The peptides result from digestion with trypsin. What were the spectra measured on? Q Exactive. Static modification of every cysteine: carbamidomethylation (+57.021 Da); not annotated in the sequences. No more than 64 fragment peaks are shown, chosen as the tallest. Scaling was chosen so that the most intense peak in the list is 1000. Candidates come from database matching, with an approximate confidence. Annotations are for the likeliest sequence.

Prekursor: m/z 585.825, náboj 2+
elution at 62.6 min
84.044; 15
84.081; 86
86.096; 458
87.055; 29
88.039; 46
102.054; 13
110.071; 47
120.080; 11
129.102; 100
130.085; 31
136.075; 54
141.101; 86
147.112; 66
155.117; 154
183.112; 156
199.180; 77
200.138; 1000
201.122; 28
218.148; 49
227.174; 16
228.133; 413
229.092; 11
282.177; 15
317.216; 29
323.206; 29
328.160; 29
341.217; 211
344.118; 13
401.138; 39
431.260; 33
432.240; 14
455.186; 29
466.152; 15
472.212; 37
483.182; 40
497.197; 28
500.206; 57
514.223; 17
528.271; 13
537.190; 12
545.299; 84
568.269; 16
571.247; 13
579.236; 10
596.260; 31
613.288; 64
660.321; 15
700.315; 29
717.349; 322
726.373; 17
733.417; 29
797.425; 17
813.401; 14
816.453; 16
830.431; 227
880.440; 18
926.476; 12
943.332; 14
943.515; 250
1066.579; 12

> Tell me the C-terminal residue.
Lysine, K.

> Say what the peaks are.
K-NH3 immonium at 84.081, L/I immonium at 86.096, a1 at 87.055, D immonium at 88.039, y1-H2O at 129.102, y1-NH3 at 130.085, y1 at 147.112, IL-CO internal at 199.180, a2 at 200.138, y2-NH3 at 201.122, y2 at 218.148, IL internal at 227.174, b2 at 228.133, NN internal at 229.092, y3 at 317.216, b3-H2O at 323.206, NNV internal at 328.160, b3 at 341.217, DNN internal at 344.118, GDNN internal at 401.138, y4 at 431.260, y5-NH3 at 528.271, y5 at 545.299, y6 at 660.321, y7-NH3 at 700.315, y7 at 717.349, y8-NH3 at 813.401, y8 at 830.431, y9 at 943.515

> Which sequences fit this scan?
* NILIGDNNVAK	high

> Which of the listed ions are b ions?
b2 and b3.

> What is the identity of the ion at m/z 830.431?
The peak at m/z 830.431 is assigned to y8, which represents the last 8 residues (IGDNNVAK), charge 1+.

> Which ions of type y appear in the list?
y1, y2, y3, y4, y5, y6, y7, y8 and y9.

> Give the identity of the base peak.
Identity of m/z 200.138: a2 - the first 2 residues (NI), charge 1+, minus CO.